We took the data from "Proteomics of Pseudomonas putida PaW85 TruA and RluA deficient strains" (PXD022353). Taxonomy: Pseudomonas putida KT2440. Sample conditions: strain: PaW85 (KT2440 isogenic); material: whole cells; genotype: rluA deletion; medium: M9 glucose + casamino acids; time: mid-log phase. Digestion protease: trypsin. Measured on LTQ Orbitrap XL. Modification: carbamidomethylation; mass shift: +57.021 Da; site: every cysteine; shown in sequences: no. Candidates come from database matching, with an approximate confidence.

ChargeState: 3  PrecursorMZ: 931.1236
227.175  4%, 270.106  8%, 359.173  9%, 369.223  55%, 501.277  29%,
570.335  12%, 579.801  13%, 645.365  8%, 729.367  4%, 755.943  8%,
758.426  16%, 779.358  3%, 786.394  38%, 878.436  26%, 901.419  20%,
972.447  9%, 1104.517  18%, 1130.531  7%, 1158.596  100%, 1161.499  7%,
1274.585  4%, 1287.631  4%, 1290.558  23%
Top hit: ILAEFEQSGEWTLEPGDMLYLPPR 90%
Formula: C128H191N29O39S | Calculated mass: 2790.3575 Da | Share of listed intensity explained: 55% | Backbone bonds with an ion: 6 of 23 | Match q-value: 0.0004 | Protein: JmjC domain-containing protein (PP_4017, Q88FR6) | Protein positions: 173-196 | Protein's organism: Pseudomonas putida
Annotated peaks: 1158.60 y10 | 369.22 y3 | 901.42 b8-NH3 | 1104.52 b10 | 579.80 y10²⁺ | 645.37 y5 | 270.11 int. PGD | 1274.59 y22-NH3²⁺ | 227.18 b2 | 1287.63 y11